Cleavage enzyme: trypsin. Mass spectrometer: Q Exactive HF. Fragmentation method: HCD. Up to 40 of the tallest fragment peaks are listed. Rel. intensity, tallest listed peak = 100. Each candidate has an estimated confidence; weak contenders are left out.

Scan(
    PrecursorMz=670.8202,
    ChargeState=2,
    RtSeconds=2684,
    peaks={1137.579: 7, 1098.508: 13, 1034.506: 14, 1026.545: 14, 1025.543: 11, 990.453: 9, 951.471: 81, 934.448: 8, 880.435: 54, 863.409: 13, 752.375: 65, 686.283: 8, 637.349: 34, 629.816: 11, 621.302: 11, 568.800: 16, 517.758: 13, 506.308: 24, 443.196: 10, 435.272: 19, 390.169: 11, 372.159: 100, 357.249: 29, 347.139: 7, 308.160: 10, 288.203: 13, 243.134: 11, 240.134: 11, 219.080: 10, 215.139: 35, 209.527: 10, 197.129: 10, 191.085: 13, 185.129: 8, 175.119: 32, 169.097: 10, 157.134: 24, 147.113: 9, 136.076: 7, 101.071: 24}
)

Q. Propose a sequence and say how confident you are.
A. ELM[Oxidation]AQDMAFIR
Match probability: 99%
Other contenders: none

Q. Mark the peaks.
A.
- Q immonium, 101.071
- y(1), 175.119
- int M[Oxidation]A-28, 191.085
- a(2), 215.139
- int M[Oxidation]A, 219.080
- b(2), 243.134
- y(2), 288.203
- int M[Oxidation]AQ, 347.139
- b(3)-18, 372.159
- b(3), 390.169
- y(3), 435.272
- b(4)-18, 443.196
- y(4), 506.308
- y(5), 637.349
- b(6)-18, 686.283
- y(6), 752.375
- y(7)-17, 863.409
- y(7), 880.435
- y(8)-17, 934.448
- y(8), 951.471
- y(9)-64, 1034.506
- y(9), 1098.508

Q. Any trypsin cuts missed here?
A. None present.

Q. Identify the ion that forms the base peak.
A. Peak at m/z 372.159, assigned b(3)-18: the first 3 residues (ELM), charge 1+ after loss of water.